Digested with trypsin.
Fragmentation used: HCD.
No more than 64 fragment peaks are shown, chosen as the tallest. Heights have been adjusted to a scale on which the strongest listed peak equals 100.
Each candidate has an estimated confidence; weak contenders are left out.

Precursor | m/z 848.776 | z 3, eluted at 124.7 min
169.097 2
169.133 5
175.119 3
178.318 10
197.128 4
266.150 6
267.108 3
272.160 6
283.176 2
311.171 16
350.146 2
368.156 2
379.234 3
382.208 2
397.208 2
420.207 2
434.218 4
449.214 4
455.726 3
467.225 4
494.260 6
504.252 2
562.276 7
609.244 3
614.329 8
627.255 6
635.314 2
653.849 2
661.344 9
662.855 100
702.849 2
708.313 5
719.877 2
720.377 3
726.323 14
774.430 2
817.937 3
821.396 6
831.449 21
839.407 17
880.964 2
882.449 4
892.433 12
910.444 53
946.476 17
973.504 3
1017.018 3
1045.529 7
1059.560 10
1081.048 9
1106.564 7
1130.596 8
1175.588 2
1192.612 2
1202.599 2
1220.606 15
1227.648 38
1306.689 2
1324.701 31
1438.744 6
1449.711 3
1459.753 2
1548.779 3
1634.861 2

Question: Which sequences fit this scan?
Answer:
1. EHTVC[Carbamidomethyl]VLAPVNPPALDGLVQC[Carbamidomethyl]VR [confident, 99%]

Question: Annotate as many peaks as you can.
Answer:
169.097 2 AP internal
169.133 5 PV-CO internal
175.119 3 y1
178.318 10 none
197.128 4 PV internal
266.150 6 PPA internal
267.108 3 b2
272.160 6 none
283.176 2 none
311.171 16 PVN internal
350.146 2 b3-H2O
368.156 2 b3
379.234 3 PPAL internal
382.208 2 APVN internal
397.208 2 PALD internal
420.207 2 b7++
434.218 4 y3
449.214 4 b4-H2O
455.726 3 b8++
467.225 4 b4
494.260 6 PPALD internal
504.252 2 b9++
562.276 7 y4
609.244 3 b5-H2O
614.329 8 y11++
627.255 6 b5
635.314 2 none
653.849 2 y12-H2O++
661.344 9 y5
662.855 100 y12++
702.849 2 none
708.313 5 b6-H2O
719.877 2 y13++
720.377 3 y13++ 13C
726.323 14 b6
774.430 2 y6
817.937 3 y15++
821.396 6 b7-H2O
831.449 21 y7
839.407 17 b7
880.964 2 none
882.449 4 a8
892.433 12 b8-H2O
910.444 53 b8
946.476 17 y8
973.504 3 none
1017.018 3 none
1045.529 7 none
1059.560 10 y9
1081.048 9 none
1106.564 7 b10
1130.596 8 y10
1175.588 2 none
1192.612 2 a11
1202.599 2 b11-H2O
1220.606 15 b11
1227.648 38 y11
1306.689 2 y12-H2O
1324.701 31 y12
1438.744 6 y13
1449.711 3 none
1459.753 2 none
1548.779 3 none
1634.861 2 y15

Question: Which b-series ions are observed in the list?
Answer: b2, b3, b4, b5, b6, b7, b8, b9, b10 and b11.